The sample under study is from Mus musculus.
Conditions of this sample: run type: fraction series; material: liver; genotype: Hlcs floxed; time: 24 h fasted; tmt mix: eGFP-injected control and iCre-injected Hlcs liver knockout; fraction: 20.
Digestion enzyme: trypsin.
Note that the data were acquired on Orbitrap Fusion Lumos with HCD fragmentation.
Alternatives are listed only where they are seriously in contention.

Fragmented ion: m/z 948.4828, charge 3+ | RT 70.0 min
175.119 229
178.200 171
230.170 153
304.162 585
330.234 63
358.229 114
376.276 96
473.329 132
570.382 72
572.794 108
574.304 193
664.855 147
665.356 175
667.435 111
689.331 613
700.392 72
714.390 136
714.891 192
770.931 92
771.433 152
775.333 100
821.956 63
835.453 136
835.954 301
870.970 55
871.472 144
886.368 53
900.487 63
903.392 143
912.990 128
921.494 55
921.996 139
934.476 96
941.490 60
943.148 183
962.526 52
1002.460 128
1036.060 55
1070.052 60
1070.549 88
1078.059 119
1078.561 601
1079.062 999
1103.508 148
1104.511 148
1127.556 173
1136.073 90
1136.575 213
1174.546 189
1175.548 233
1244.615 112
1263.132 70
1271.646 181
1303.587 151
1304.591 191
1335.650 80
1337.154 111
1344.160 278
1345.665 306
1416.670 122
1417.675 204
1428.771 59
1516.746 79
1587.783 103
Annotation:
175.12  y1
304.16  y2
775.33  y6
903.39  y7
1002.46  y8
1103.51  y9
1174.55  y10
1303.59  y11
1416.67  y12
1078.06  y19++
358.23  b1
574.30  b3
689.33  b4
572.79  b8++
664.86  b10++
714.39  b11++
770.93  b12++
835.45  b13++
870.97  b14++
921.49  b15++
886.37  y7-NH3
941.49  b6-NH3
1127.56  b8-NH3
912.99  b15-NH3++
330.23  a1
230.17  intact tag
665.36  b10++ M+1
714.89  b11++ M+1
771.43  b12++ M+1
1104.51  y9 M+1
1175.55  y10 M+1
1304.59  y11 M+1
1417.68  y12 M+1
Candidates, best first:
1) [+229.1629]-QTDDLRGEIAVLEATVQNNQDER, 0.99
Modifications: a TMT 6/10/11-plex tag on the N-terminus
Precursor error: +0.2 ppm
Share of listed intensity explained: 51%
Backbone bonds with an ion: 14 of 22
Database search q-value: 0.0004
Protein match: Early endosome antigen 1 (Eea1, Q8BL66)
Taxon: Mus musculus
Neutral mass: 2842.427 Da
Order not fixed by the main ion series: T2-D3, L5-E8, I9-A10, N18-D21